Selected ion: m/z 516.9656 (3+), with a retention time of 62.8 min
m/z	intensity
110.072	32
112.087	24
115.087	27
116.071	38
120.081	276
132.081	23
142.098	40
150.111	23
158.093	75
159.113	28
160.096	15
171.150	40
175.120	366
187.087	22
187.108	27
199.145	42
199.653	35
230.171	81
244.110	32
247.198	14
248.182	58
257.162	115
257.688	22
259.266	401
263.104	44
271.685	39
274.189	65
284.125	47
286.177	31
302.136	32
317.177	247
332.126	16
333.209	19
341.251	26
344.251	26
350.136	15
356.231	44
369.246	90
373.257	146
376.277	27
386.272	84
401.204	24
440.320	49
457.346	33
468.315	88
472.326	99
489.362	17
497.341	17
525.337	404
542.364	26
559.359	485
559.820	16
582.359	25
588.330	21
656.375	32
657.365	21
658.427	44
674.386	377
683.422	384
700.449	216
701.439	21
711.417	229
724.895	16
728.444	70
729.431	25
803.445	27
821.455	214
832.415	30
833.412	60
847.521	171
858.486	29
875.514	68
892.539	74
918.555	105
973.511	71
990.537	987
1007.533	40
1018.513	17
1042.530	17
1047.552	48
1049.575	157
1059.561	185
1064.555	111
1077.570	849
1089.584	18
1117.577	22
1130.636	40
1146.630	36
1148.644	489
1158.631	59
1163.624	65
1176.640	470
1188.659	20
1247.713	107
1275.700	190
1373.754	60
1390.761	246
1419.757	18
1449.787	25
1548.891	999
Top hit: [+229.1629]-RVGWFDSVVVR 0.99
Modifications: a TMT 6/10/11-plex tag on the N-terminus | Monoisotopic mass: 1547.8775 Da | Precursor error: -1.7 ppm | Matched intensity: 77% | Cleavages seen: 10 of 10 | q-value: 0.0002 | Source protein: Adenylosuccinate synthetase (purA, P29726) | Protein's organism: Bacillus subtilis
Explained peaks: 175.120 -> y1+ | 274.189 -> y2+ | 373.257 -> y3+ | 472.326 -> y4+ | 559.359 -> y5+ | 674.386 -> y6+ | 821.455 -> y7+ | 1007.533 -> y8+ | 1064.555 -> y9+ | 1163.624 -> y10+ | 386.272 -> b1+ | 542.364 -> b3+ | 271.685 -> b3++ | 728.444 -> b4+ | 875.514 -> b5+ | 990.537 -> b6+ | 1077.570 -> b7+ | 1176.640 -> b8+ | 1275.700 -> b9+ | 158.093 -> y1-NH3+ | 257.162 -> y2-NH3+ | 356.231 -> y3-NH3+ | 656.375 -> y6-H2O+ | 657.365 -> y6-NH3+ | 803.445 -> y7-H2O+ | 468.315 -> b2-NH3+ | 525.337 -> b3-NH3+ | 711.417 -> b4-NH3+ | 858.486 -> b5-NH3+ | 973.511 -> b6-NH3+ | 1059.561 -> b7-H2O+ | 1158.631 -> b8-H2O+ | 457.346 -> a2+ | 700.449 -> a4+ | 847.521 -> a5+ | 1049.575 -> a7+ | 1148.644 -> a8+ | 1247.713 -> a9+ | 1548.891 -> prec+ | 159.113 -> internal SV-CO | 171.150 -> internal VV-CO | 187.108 -> internal SV | 199.145 -> internal VV | 244.110 -> internal GW | 263.104 -> internal FD | 284.125 -> internal DSV-H2O | 286.177 -> internal SVV | 302.136 -> internal DSV | 332.126 -> internal FDS-H2O | 350.136 -> internal FDS | 401.204 -> internal DSVV | 112.087 -> immonium R-NH3 | 120.081 -> immonium F | 230.171 -> intact tag

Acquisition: The biological source of the sample is Bacillus subtilis PY79. Sample conditions: strain: PY79; material: mature spores; extract: high pH reversed-phase peptide fraction; fraction: 8. Digestion protease: trypsin. For these measurements the instrument was Orbitrap Fusion.